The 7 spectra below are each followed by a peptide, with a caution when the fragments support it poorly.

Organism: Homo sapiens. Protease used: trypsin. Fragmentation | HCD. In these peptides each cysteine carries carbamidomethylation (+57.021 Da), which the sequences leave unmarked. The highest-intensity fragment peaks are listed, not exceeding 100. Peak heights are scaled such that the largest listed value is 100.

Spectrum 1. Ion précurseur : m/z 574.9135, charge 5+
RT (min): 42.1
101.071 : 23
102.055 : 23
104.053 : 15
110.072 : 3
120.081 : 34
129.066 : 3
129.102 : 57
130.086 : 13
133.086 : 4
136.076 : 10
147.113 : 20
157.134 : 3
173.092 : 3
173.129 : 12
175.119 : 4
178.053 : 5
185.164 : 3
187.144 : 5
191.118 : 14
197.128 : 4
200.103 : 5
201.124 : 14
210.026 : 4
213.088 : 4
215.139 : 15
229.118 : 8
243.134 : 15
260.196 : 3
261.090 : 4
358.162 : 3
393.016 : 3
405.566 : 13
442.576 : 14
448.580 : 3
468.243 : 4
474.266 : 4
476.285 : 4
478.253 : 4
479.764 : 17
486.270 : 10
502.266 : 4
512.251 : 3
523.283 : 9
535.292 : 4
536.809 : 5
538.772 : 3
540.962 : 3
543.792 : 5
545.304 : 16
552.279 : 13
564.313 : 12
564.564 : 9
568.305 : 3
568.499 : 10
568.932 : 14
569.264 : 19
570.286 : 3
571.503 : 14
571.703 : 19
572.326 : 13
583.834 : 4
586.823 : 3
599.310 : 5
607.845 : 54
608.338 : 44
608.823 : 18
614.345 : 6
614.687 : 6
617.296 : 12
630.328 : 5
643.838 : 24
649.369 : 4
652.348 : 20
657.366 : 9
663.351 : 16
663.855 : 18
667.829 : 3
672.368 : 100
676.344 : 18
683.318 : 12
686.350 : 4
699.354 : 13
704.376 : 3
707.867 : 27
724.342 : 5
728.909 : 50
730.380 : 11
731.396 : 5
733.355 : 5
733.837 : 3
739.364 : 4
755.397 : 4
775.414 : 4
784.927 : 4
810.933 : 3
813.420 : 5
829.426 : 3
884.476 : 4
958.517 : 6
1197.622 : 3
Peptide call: KMEIDLKDLEAQIEAANKARDEVIK (confidence 99%)
Molecular formula: C123H212N34O42S; Precursor error: +3.2 ppm; Explained intensity: 55%
Peak labels:
| m/z | ion |
|---|---|
| 101.071 | Imm-Q |
| 102.055 | Imm-E |
| 104.053 | Imm-M |
| 129.102 | y1-H2O |
| 130.086 | y1-NH3 |
| 147.113 | y1 |
| 200.103 | internal-AQ |
| 201.124 | internal-ID-CO |
| 215.139 | internal-EI-CO |
| 229.118 | internal-ID |
| 243.134 | internal-EI |
| 260.196 | y2 |
| 261.090 | internal-ME |
| 358.162 | internal-EID |
| 405.566 | y11(3+) |
| 448.580 | y12(3+) |
| 478.253 | b8-H2O(2+) |
| 486.270 | y13(3+) |
| 502.266 | b4 |
| 536.809 | y9(2+) |
| 543.792 | b9(2+) |
| 571.503 | precursor-NH3(5+) |
| 571.703 | precursor-NH3(5+)+i |
| 572.326 | y10(2+) |
| 599.310 | b10-H2O(2+) |
| 607.845 | y11(2+) |
| 617.296 | b5 |
| 643.838 | b11(2+) |
| 663.855 | y12-NH3(2+) |
| 672.368 | y12(2+) |
| 699.354 | b12-NH3(2+) |
| 707.867 | b12(2+) |
| 728.909 | y13(2+) |
| 730.380 | b6 |
| 755.397 | b13-H2O(2+) |
| 1197.622 | b10-H2O |

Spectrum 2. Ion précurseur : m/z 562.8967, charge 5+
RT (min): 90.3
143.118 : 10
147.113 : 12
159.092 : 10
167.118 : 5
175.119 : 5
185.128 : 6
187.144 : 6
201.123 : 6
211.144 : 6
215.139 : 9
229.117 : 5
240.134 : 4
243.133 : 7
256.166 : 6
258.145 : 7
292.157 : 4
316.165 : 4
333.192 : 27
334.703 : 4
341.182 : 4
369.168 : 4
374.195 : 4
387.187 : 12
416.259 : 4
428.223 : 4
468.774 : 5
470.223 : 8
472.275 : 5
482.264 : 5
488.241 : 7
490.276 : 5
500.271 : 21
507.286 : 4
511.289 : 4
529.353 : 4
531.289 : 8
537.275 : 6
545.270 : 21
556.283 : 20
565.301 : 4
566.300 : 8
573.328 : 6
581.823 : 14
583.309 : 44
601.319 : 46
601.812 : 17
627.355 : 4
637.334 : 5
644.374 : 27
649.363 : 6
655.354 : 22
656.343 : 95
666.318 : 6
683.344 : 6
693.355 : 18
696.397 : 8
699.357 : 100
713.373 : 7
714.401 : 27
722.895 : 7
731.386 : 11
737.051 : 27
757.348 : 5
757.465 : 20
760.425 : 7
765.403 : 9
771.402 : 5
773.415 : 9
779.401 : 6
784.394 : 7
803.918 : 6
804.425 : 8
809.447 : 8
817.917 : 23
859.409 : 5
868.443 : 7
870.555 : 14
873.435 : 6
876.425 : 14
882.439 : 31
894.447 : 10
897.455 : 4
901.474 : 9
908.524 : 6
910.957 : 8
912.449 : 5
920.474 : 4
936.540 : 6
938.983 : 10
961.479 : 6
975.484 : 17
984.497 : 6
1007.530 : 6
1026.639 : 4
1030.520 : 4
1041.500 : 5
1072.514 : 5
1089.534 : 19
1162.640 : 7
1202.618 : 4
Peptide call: KEELTLEGIRQFYINVEREEWK via the M+1 peak (confidence 90%)
Molecular formula: C127H197N33O39; Explained intensity: 55%
Peak labels:
| m/z | ion |
|---|---|
| 147.113 | y1 |
| 159.092 | Imm-W |
| 187.144 | internal-LT-CO |
| 201.123 | internal-VE-CO |
| 215.139 | internal-LT |
| 229.117 | internal-VE |
| 240.134 | b2-H2O |
| 243.133 | internal-EL |
| 258.145 | b2 |
| 292.157 | b5-H2O(2+) |
| 316.165 | y2-NH3 |
| 333.192 | y2 |
| 374.195 | y5(2+) |
| 387.187 | b3 |
| 472.275 | a4 |
| 482.264 | b12(3+) |
| 500.271 | b4 |
| 545.270 | y8(2+) |
| 573.328 | a5 |
| 583.309 | b5-H2O |
| 601.319 | b5 |
| 601.812 | y9(2+) |
| 637.334 | y14(3+) |
| 649.363 | b11(2+) |
| 656.343 | y15(3+) |
| 683.344 | y10(2+) |
| 696.397 | b6-H2O |
| 699.357 | y16(3+) |
| 714.401 | b6 |
| 722.895 | b12(2+) |
| 737.051 | y17(3+) |
| 804.425 | b13(2+) |
| 876.425 | y6 |
| 975.484 | y7 |
| 1072.514 | y8-NH3 |
| 1089.534 | y8 |
| 1202.618 | y9 |

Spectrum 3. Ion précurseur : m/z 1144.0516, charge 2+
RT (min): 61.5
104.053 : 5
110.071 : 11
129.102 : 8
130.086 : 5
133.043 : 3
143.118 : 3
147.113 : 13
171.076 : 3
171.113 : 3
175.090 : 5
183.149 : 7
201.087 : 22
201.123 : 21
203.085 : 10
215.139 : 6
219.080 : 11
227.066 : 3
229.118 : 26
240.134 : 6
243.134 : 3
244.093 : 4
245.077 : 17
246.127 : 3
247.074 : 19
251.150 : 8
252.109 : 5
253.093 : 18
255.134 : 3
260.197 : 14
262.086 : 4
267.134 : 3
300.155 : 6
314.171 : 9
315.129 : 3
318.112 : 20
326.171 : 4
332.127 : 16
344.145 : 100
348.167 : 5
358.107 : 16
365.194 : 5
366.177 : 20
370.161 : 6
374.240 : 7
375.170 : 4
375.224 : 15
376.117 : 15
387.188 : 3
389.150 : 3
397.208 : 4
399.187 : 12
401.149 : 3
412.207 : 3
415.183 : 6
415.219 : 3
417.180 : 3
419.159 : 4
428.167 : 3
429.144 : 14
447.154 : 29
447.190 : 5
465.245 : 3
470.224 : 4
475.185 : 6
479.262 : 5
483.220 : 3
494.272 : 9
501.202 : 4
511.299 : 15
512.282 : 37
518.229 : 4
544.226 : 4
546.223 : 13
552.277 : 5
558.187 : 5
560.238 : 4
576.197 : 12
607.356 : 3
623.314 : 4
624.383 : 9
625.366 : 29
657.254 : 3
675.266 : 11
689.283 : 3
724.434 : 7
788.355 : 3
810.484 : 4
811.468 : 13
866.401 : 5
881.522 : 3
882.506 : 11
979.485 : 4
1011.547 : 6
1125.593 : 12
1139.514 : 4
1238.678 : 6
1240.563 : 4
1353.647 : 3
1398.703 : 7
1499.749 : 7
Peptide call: VEDMAELTCLNEASVLHN(deam)LK (confidence 99%)
Molecular formula: C96H159N25O35S2; Precursor error: +0.6 ppm; Explained intensity: 75%
Peak labels:
| m/z | ion |
|---|---|
| 104.053 | Imm-M |
| 110.071 | Imm-H |
| 129.102 | y1-H2O |
| 130.086 | y1-NH3 |
| 133.043 | Imm-C(cam) |
| 147.113 | y1 |
| 175.090 | internal-MA-CO |
| 201.087 | internal-AE |
| 201.123 | a2 |
| 203.085 | internal-MA |
| 215.139 | internal-LT |
| 219.080 | internal-DM-CO |
| 227.066 | internal-ED-H2O |
| 229.118 | b2 |
| 243.134 | internal-EL |
| 244.093 | internal-NE |
| 245.077 | internal-ED |
| 247.074 | internal-DM |
| 251.150 | internal-LH |
| 253.093 | internal-HN(deam) |
| 260.197 | y2 |
| 262.086 | internal-TC |
| 314.171 | internal-AEL |
| 315.129 | internal-NEA |
| 318.112 | internal-DMA |
| 332.127 | internal-MAE |
| 344.145 | b3 |
| 358.107 | internal-EDM-H2O |
| 366.177 | internal-LHN(deam) |
| 375.170 | internal-LTC |
| 375.224 | y3 |
| 376.117 | internal-EDM |
| 387.188 | internal-EASV |
| 415.219 | internal-AELT |
| 447.154 | internal-EDMA |
| 447.190 | a4 |
| 465.245 | internal-VLHN(deam) |
| 475.185 | b4 |
| 479.262 | internal-LHN(deam)L |
| 494.272 | y4-H2O |
| 512.282 | y4 |
| 518.229 | a5 |
| 546.223 | b5 |
| 625.366 | y5 |
| 657.254 | b6-H2O |
| 675.266 | b6 |
| 724.434 | y6 |
| 788.355 | b7 |
| 811.468 | y7 |
| 882.506 | y8 |
| 1011.547 | y9 |
| 1125.593 | y10 |
| 1238.678 | y11 |
| 1398.703 | y12 |
| 1499.749 | y13 |

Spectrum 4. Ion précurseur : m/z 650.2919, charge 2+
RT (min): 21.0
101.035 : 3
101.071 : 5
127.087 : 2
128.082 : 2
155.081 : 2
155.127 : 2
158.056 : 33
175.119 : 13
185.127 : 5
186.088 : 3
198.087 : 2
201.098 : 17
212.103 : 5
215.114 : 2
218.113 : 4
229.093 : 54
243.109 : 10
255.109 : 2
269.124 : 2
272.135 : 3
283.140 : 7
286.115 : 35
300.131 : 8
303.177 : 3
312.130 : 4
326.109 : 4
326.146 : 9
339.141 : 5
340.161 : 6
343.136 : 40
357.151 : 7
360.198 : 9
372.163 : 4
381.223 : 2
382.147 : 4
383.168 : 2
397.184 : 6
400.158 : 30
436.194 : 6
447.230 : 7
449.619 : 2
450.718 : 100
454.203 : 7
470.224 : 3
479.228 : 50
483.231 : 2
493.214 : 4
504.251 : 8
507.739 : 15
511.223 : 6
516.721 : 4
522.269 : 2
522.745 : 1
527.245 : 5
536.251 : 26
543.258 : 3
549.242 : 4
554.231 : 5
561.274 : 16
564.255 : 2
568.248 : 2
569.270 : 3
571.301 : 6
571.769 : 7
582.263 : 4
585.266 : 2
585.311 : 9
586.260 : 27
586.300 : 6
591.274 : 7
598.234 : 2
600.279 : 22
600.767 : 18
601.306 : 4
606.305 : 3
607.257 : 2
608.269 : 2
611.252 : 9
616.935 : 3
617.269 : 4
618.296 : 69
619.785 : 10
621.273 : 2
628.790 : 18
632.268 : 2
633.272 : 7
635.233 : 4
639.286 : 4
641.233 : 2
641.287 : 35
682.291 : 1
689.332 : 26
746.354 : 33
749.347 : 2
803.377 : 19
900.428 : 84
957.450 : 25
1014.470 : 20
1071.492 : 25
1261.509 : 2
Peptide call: (carb)-GGAGGGPGGAGGGSGQR (confidence 99%)
Molecular formula: C48H78N22O21; Precursor error: -1.5 ppm; Explained intensity: 79%
Peak labels:
| m/z | ion |
|---|---|
| 101.035 | b1 |
| 101.071 | Imm-Q |
| 127.087 | internal-GP-CO |
| 155.081 | internal-GP |
| 158.056 | b2 |
| 175.119 | y1 |
| 186.088 | internal-GQ |
| 201.098 | a3 |
| 212.103 | internal-GGP |
| 229.093 | b3 |
| 243.109 | internal-GAGG |
| 269.124 | internal-GGGP |
| 283.140 | internal-PGGA |
| 286.115 | b4 |
| 303.177 | y2 |
| 340.161 | internal-PGGAG |
| 343.136 | b5 |
| 360.198 | y3 |
| 372.163 | a6 |
| 382.147 | b6-H2O |
| 397.184 | internal-PGGAGG |
| 400.158 | b6 |
| 447.230 | y4 |
| 450.718 | y11(2+) |
| 470.224 | y12-H2O(2+) |
| 479.228 | y12(2+) |
| 504.251 | y5 |
| 507.739 | y13(2+) |
| 527.245 | y14-H2O(2+) |
| 536.251 | y14(2+) |
| 543.258 | y6-H2O |
| 554.231 | b8 |
| 561.274 | y6 |
| 571.769 | y15(2+) |
| 591.274 | y16-H2O(2+) |
| 600.279 | y16(2+) |
| 611.252 | b9 |
| 618.296 | y7 |
| 641.287 | precursor-H2O(2+) |
| 682.291 | b10 |
| 689.332 | y8 |
| 746.354 | y9 |
| 803.377 | y10 |
| 900.428 | y11 |
| 957.450 | y12 |
| 1014.470 | y13 |
| 1071.492 | y14 |

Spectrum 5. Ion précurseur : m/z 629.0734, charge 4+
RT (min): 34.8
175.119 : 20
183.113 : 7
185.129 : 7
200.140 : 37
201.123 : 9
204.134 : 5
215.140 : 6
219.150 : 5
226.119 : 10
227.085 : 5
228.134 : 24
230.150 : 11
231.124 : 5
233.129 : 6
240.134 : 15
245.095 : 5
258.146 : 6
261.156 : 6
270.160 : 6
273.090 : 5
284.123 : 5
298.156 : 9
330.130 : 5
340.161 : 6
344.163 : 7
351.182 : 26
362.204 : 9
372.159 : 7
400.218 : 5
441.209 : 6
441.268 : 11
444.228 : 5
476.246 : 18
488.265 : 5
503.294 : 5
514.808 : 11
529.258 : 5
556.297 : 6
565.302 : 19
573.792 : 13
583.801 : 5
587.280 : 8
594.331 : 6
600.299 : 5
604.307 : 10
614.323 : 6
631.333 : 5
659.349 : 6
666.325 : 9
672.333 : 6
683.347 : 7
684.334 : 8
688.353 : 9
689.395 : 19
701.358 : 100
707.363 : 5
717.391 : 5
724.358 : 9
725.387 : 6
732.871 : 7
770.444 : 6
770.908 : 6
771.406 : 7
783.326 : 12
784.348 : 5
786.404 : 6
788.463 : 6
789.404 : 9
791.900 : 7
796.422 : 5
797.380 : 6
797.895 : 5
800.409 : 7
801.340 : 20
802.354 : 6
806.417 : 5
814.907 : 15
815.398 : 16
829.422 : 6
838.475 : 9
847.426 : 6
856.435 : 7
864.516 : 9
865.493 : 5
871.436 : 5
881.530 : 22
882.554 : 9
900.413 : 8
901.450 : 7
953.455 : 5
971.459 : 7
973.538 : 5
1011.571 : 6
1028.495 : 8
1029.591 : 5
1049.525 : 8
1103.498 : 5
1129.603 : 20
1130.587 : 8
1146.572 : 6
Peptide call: CLVEKGDVAFVKHQTVPQNTGGK via the M+1 peak (confidence 60%); CLVEKGDVAFVKHQ(deam)TVPQNTGGK (confidence 30%)
Peak labels, assuming the first:
| m/z | ion |
|---|---|
| 204.134 | y2 |
| 261.156 | y3 |
| 340.161 | internal-PQN |
| 351.182 | y7(2+) |
| 362.204 | y4 |
| 400.218 | internal-KGDV |
| 441.209 | internal-PQNT |
| 476.246 | y5 |
| 583.801 | y11(2+) |
| 587.280 | y6-NH3 |
| 604.307 | y6 |
| 683.347 | y7-H2O |
| 684.334 | y7-NH3 |
| 701.358 | y7 |
| 770.908 | y14(2+) |
| 771.406 | y14(2+)+i |
| 789.404 | b22(3+) |
| 806.417 | b14(2+) |
| 901.450 | b8 |
| 1146.572 | b21-NH3(2+) |

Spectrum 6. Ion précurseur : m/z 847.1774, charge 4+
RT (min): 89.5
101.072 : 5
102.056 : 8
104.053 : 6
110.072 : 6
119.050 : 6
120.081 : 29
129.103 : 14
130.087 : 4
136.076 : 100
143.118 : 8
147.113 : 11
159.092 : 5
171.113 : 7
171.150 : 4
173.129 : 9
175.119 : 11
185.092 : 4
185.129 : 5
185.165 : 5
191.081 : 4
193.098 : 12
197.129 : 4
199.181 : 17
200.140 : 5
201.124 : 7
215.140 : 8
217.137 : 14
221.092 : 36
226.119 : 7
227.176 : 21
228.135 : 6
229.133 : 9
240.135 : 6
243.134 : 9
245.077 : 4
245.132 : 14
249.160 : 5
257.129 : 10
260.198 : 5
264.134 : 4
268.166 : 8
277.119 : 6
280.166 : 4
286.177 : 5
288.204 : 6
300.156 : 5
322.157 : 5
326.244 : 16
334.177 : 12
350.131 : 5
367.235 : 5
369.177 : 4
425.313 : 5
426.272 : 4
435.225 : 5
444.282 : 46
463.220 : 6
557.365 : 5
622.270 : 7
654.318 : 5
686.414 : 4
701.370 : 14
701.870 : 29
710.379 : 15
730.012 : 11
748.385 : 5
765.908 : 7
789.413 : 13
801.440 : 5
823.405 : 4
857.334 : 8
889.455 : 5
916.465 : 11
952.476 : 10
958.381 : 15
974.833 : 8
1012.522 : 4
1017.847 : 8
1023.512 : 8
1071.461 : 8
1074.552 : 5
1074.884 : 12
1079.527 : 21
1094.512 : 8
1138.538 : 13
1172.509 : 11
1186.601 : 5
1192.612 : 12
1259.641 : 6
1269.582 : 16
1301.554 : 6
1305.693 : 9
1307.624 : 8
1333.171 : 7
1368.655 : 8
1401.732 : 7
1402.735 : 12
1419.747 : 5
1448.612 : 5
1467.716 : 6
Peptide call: YGLEGTVFFEEKDKPNPQLIYDDEIPSLK via the M+1 peak (confidence 90%)
Molecular formula: C156H234N34O50; Explained intensity: 43%
Peak labels:
| m/z | ion |
|---|---|
| 101.072 | Imm-Q |
| 102.056 | Imm-E |
| 120.081 | Imm-F |
| 129.103 | y1-H2O |
| 130.087 | y1-NH3 |
| 136.076 | Imm-Y |
| 147.113 | y1 |
| 193.098 | a2 |
| 221.092 | b2 |
| 260.198 | y2 |
| 300.156 | internal-GLE |
| 334.177 | b3 |
| 426.272 | y4-H2O |
| 435.225 | a4 |
| 444.282 | y4 |
| 463.220 | b4 |
| 557.365 | y5 |
| 686.414 | y6 |
| 765.908 | y13(2+) |
| 801.440 | y7 |
| 916.465 | y8 |
| 974.833 | y25(3+) |
| 1017.847 | y26(3+) |
| 1074.552 | y28(3+) |
| 1074.884 | y28(3+)+i |
| 1079.527 | y9 |
| 1192.612 | y10 |
| 1259.641 | y21(2+) |
| 1305.693 | y11 |
| 1333.171 | y22(2+) |

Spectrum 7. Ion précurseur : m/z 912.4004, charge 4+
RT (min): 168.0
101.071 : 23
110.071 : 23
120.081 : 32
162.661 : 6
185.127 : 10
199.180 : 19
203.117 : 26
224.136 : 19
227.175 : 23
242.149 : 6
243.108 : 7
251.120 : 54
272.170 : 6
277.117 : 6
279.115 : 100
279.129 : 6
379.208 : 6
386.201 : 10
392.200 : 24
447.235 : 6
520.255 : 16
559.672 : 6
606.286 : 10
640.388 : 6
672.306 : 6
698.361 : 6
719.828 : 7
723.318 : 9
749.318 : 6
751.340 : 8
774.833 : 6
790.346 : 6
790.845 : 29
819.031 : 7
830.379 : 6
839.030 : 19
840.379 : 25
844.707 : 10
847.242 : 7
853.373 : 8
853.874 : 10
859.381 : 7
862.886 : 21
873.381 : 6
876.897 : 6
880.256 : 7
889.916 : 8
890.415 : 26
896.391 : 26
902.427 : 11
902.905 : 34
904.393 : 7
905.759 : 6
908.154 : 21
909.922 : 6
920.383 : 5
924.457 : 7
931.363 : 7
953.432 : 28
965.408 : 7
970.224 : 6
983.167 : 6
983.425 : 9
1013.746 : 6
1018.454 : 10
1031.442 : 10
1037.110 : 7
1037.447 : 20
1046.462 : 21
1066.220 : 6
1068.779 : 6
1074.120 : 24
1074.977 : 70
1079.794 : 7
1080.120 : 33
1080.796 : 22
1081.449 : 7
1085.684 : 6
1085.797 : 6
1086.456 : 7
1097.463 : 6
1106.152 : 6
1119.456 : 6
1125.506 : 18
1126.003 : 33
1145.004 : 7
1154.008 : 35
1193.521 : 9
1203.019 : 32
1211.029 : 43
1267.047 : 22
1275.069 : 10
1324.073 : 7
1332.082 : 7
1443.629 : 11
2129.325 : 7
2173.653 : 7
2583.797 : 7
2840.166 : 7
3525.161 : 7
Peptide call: FMIQGGDFSNQNGTGGESIYGEKFEDENFHYK via the M+1 peak (confidence 90%)
Molecular formula: C161H225N41O55S; Explained intensity: 47%
Peak labels:
| m/z | ion |
|---|---|
| 101.071 | Imm-Q |
| 110.071 | Imm-H |
| 120.081 | Imm-F |
| 242.149 | internal-IQ |
| 243.108 | internal-NQ |
| 251.120 | a2 |
| 277.117 | internal-FE |
| 279.115 | b2 |
| 392.200 | b3 |
| 447.235 | y3 |
| 520.255 | b4 |
| 749.318 | b7 |
| 853.373 | y13(2+) |
| 853.874 | y13(2+)+i |
| 896.391 | b8 |
| 909.922 | y14(2+) |
| 953.432 | y15(2+) |
| 965.408 | b9-H2O |
| 983.425 | b9 |
| 1037.447 | y17-H2O(2+) |
| 1046.462 | y17(2+) |
| 1074.977 | y18(2+) |
| 1081.449 | y8 |
| 1097.463 | b10 |
| 1125.506 | y19(2+) |
| 1126.003 | y19(2+)+i |
| 1145.004 | y20-H2O(2+) |
| 1154.008 | y20(2+) |
| 1211.029 | y21(2+) |
| 1275.069 | y22(2+) |
| 1332.082 | y23(2+) |